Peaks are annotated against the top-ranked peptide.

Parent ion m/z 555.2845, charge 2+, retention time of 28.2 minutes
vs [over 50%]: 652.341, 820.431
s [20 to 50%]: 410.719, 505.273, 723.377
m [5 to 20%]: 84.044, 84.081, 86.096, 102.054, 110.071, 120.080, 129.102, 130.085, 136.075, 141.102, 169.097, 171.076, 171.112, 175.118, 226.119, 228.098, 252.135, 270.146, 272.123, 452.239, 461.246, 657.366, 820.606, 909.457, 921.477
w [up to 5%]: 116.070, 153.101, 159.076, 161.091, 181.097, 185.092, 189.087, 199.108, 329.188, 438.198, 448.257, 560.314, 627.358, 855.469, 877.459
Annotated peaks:
- 175.118: y1 +R
- 505.273: y5
- 652.341: y6 +F
- 723.377: y7 +A
- 820.431: y8 +P
- 410.719: y8^2
- 921.477: y9 +T
- 461.246: y9^2
- 189.087: b2 +ST
- 452.239: y9-H2O^2
- 171.076: b2-H2O
- 272.123: b3-H2O
- 161.091: a2
- 141.102: internal PA-CO
- 169.097: internal PA
- 171.112: internal TP-CO
- 181.097: internal TP-H2O
- 199.108: internal TP
- 252.135: internal TPA-H2O
- 270.146: internal TPA
- 120.080: Imm-F
Match: STTPAFGSSVR [0.99]
Modifications: none
Elemental formula: C47H76N14O17
Error: +2.8 ppm
Explained intensity: 75%
Source protein: Uncharacterized protein (TGME49_224700, S8F0H4)
Species: Toxoplasma gondii

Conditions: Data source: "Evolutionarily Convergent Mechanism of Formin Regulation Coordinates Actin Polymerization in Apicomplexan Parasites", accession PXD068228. Derived from Toxoplasma gondii ME49. The sample: strain: ME49; extract: in-gel tryptic digest. Proteins were digested with trypsin. For these measurements the instrument was Orbitrap Eclipse.